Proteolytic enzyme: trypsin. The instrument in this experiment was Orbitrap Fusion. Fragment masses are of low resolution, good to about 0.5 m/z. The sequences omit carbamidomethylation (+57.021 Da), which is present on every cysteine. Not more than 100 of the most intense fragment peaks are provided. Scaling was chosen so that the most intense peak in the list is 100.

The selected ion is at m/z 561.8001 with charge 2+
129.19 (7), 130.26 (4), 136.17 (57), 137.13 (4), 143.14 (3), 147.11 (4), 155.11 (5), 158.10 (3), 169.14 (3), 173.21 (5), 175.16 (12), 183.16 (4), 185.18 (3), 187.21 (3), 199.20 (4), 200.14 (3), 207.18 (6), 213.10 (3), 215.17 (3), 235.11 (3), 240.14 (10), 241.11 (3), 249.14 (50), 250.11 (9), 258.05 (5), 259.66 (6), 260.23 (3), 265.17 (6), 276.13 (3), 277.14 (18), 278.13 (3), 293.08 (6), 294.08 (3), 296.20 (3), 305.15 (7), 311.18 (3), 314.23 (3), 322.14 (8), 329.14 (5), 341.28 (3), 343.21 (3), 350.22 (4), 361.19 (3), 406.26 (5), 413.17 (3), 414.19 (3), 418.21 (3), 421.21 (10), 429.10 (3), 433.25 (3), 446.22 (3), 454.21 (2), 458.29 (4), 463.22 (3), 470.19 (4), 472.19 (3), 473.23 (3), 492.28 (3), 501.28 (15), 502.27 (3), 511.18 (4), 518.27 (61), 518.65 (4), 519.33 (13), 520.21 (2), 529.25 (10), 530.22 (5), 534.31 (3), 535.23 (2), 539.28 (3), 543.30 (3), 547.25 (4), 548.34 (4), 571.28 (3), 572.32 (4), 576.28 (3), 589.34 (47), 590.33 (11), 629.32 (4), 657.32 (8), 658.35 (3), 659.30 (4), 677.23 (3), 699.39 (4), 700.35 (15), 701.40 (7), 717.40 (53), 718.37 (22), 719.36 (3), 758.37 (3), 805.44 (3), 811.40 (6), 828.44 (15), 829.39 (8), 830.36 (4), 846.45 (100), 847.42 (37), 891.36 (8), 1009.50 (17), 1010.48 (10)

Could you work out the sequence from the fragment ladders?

The neutral mass calculated from the precursor m/z 561.8001 and charge 2+ is 1121.586 Da.

y ladder, starting at 19.018 for water plus a proton, read from the C-terminus:
y1 175.16: +156.14 = R
y2 322.14: +146.98 = F
y3 421.21: +99.07 = V
y4 518.27: +97.06 = P
y5 589.34: +71.07 = A
y6 717.40: +128.06 = K/Q
y7 846.45: +129.05 = E
y8 1009.50: +163.05 = Y
Remainder from the last y ion to MH+: 113.09 = L/I

b series, N-terminal end first, starting from the mass of a proton (1.007):
b2 277.14: +276.13 = possibly E + F, or E + M(+15.99), or L/I + Y (order not shown)
b3 406.26: +129.12 = E
b4 534.31: +128.05 = K/Q

Sequence matched: LYEQAPVFR (theoretical mass 1121.587 Da). Caveat: nothing in these steps tells L from I or K from Q.

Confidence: 0.99
Matched peaks: y1 = 175.16; y2 = 322.14; y3 = 421.21; y4 = 518.27; y5 = 589.34; y6 = 717.40; y7 = 846.45; y8 = 1009.50; b2 = 277.14; b3 = 406.26; b4 = 534.31; y1-NH3 = 158.10; y2-NH3 = 305.15; y4-NH3 = 501.28; y5-NH3 = 572.32; y6-NH3 = 700.35; y7-H2O = 828.44; a2 = 249.14; Y immonium = 136.17; y4-NH3 13C = 502.27; y5 13C = 590.33; y6-NH3 13C = 701.40; y6 13C = 718.37; y7 13C = 847.42; y8 13C = 1010.48